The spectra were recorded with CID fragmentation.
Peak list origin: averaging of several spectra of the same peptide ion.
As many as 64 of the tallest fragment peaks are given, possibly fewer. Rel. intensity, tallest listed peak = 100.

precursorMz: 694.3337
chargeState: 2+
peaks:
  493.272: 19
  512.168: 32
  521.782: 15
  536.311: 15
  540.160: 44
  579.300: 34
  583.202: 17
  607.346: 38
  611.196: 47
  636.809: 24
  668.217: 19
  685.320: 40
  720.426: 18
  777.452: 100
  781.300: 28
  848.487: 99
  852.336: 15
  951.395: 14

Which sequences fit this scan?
{"DDDGHAGIAVVYR": 0.99}

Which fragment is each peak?
493.272 = y9^2; 512.168 = a5; 521.782 = y10^2; 536.311 = y4; 540.160 = b5; 579.300 = y11^2; 583.202 = a6; 607.346 = y5; 611.196 = b6; 636.809 = y12^2; 668.217 = b7; 685.320 = p-H2O^2; 720.426 = y6; 777.452 = y7; 781.300 = b8; 848.487 = y8; 852.336 = b9; 951.395 = b10

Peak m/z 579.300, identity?
Assignment for m/z 579.300: y11^2, i.e. the last 11 residues (DGHAGIAVVYR), charge 2+.

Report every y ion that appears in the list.
y4, y5, y6, y7, y8, y9, y10, y11 and y12.

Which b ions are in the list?
b5, b6, b7, b8, b9 and b10.

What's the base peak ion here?
Assignment for m/z 777.452: y7, i.e. the last 7 residues (GIAVVYR), charge 1+.